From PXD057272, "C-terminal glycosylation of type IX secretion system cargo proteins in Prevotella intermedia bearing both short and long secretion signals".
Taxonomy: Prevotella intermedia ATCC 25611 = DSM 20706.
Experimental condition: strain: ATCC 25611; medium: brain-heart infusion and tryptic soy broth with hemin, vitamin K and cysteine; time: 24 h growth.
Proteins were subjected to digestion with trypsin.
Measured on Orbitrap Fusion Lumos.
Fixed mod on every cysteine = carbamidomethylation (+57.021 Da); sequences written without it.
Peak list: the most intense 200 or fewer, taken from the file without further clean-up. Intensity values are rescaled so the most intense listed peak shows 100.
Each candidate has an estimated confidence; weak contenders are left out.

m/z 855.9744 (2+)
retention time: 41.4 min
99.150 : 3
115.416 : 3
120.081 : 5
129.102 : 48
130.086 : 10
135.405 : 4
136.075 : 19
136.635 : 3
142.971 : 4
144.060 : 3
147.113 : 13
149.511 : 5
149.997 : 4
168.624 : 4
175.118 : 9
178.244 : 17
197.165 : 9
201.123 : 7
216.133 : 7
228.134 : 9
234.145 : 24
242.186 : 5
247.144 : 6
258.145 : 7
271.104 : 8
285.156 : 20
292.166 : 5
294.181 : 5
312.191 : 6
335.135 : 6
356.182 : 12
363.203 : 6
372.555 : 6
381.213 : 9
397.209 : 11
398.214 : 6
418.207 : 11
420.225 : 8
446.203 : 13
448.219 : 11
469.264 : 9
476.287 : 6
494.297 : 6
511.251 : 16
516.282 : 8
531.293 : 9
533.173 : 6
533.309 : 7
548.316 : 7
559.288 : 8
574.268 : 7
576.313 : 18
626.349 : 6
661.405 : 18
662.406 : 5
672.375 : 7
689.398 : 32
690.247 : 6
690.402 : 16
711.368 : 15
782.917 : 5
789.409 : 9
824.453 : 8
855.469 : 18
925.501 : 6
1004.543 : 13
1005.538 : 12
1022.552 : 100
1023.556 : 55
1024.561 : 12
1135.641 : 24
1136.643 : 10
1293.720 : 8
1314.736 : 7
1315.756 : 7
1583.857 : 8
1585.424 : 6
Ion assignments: 147.113 = y1 +K, 234.145 = y2 +S, 397.209 = y3 +Y, 511.251 = y4 +N, 711.368 = y6 +SL, 824.453 = y7 +L, 925.501 = y8 +T, 1022.552 = y9 +P, 1135.641 = y10 +L, 292.166 = b2 +KY, 576.313 = b5 +GNL, 689.398 = b6 +L, 1314.736 = b12, 782.917 = b14++ +YS, 129.102 = y1-H2O, 130.086 = y1-NH3, 216.133 = y2-H2O, 1004.543 = y9-H2O, 446.203 = b4-NH3, 559.288 = b5-NH3, 672.375 = b6-NH3, 548.316 = a5, 661.405 = a6, 201.123 = LS internal, 228.134 = NL internal, 285.156 = GNL internal, 294.181 = LPT-H2O internal, 312.191 = LPT internal, 335.135 = YGN internal, 448.219 = YGNL internal, 626.349 = PTLSLN internal, 136.075 = imm Y, 398.214 = y3 iso1, 662.406 = a6 iso1, 690.402 = b6 iso1, 1005.538 = y9-H2O iso1, 1023.556 = y9 iso1, 1024.561 = y9 iso2, 1136.643 = y10 iso1
Plausible peptides:
1. KYGNLLPTLSLNYSK	99%
Elemental formula: C79H127N19O23
Monoisotopic mass: 1709.9352 Da
Error: -0.6 ppm
Intensity explained: 70%
Backbone bonds with an ion: 10 of 14
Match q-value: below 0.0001